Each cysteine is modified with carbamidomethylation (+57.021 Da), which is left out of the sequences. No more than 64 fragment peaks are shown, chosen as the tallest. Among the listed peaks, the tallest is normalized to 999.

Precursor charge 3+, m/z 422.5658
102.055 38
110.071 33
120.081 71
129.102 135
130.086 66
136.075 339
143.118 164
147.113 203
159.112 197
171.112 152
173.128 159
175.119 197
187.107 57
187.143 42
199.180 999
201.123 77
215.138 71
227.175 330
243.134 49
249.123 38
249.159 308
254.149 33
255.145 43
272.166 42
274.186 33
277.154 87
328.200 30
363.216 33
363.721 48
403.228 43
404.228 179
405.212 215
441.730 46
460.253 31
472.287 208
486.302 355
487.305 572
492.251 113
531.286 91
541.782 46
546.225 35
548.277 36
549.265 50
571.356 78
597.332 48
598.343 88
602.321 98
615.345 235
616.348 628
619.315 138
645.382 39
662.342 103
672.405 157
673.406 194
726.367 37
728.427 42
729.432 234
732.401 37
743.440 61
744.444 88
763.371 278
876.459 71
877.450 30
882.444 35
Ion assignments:
m/z 110.07: immonium H
m/z 129.10: y1-H2O
m/z 130.09: y1-NH3
m/z 136.08: immonium Y
m/z 147.11: y1
m/z 199.18: a2
m/z 201.12: y2-NH3
m/z 227.18: b2
m/z 763.37: y7
m/z 876.46: y8
What it could be:
1) LLYITSGHYAK [probable, 90%]
Molecular formula: C60H92N14O16
Mass error: -4.7 ppm
Explained intensity: 29%
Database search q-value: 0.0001
Measured neutral mass: 1264.676 Da
Residues whose order the peaks leave open: T5-A10
Probably co-isolated: VATVSLPR (2+), giving b2 171.11, y1 175.12, y4 472.29, y5 571.36, y6 672.41, y7 743.44

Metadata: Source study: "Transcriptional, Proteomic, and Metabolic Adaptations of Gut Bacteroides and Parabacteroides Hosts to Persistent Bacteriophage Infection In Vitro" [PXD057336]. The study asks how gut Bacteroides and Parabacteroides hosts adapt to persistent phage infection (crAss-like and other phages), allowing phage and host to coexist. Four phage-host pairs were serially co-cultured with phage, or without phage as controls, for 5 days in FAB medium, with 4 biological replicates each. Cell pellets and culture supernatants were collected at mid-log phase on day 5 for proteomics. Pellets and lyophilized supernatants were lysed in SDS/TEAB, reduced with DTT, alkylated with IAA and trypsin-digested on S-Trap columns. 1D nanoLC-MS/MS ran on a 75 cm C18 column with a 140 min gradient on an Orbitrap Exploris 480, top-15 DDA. The protease used was trypsin. Instrument: Orbitrap Exploris 480, HCD.